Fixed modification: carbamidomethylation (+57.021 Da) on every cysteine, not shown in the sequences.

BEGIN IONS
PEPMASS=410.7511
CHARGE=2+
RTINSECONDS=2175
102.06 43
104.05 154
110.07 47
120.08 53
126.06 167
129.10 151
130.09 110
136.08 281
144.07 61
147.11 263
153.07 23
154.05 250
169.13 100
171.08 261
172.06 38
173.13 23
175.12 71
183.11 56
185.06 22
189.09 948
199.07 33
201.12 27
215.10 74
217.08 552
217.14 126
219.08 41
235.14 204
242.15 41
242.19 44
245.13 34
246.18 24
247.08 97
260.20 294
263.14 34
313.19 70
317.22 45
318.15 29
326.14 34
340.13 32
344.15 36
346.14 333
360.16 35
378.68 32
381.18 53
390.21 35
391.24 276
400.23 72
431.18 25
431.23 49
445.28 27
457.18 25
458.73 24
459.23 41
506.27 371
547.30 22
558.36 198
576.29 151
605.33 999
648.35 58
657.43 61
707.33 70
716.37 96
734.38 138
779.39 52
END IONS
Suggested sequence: YVLQAVK
How sure: 0.99
Runners-up: none in contention
Error: +2.7 ppm; Intensity explained: 17%; Cleavages seen: 6 of 6; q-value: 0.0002; Protein: Mitochondrial import inner membrane translocase subunit TIM14 (Dnajc19, A0A8C2QBT9); Location: 21-27; Taxon: Cricetulus griseus; Order not fixed by the main ion series: none
Interpreted peaks: 129.10 -> y1-H2O | 130.09 -> y1-NH3 | 136.08 -> Y immonium | 147.11 -> y1 | 235.14 -> a2 | 245.13 -> b2-H2O | 246.18 -> y2 | 263.14 -> b2 | 317.22 -> y3 | 445.28 -> y4 | 558.36 -> y5 | 657.43 -> y6
Probably co-isolated: SEVDMLK [z=2] - 217.08 -> b2 | 260.20 -> y2 | 391.24 -> y3 | 431.18 -> b4 | 506.27 -> y4 | 605.33 -> y5 | 734.38 -> y6

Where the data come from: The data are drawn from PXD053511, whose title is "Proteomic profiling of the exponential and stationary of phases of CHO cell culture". The sample originates from Cricetulus griseus. The sample: strain: CHO-K1GS (non-antibody producing); material: cell pellet; medium: CD FortiCHO with 4 mM L-glutamine; treatment: cycloheximide before harvest; dose: 100 µg/ml for 5 min; time: 96 h (exponential phase). Proteins were proteolysed with trypsin. MS/MS on Orbitrap Eclipse, fragmentation by HCD.